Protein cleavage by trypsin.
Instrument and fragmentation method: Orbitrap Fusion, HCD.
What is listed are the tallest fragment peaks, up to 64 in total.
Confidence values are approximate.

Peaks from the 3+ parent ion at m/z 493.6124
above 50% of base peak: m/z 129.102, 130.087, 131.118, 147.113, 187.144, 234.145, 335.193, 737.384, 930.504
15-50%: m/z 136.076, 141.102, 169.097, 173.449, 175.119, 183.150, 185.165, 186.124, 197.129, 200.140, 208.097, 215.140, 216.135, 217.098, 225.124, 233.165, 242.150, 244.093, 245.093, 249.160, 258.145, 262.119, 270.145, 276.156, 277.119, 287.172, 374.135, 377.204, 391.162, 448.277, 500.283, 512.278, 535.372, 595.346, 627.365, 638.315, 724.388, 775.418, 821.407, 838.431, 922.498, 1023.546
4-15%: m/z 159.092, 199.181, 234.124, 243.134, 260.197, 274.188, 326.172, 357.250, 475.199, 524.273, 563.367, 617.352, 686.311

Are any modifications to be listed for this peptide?
Yes. Reportable: carbamidomethylation on K6.

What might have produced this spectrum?
  LQTLTK[Carbamidomethyl]VNFTEK, fairly high

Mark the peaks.
y1-18: 129.102
y1-17: 130.087
y1: 147.113
b2-17: 225.124
b2: 242.150
y2-18: 258.145
y2: 276.156
b3-17: 326.172
y3: 377.204
int. TK[Carbamidomethyl]VN: 500.283
y8^2: 512.278
y4: 524.273
y5: 638.315
y6: 737.384
y7: 922.498
y8: 1023.546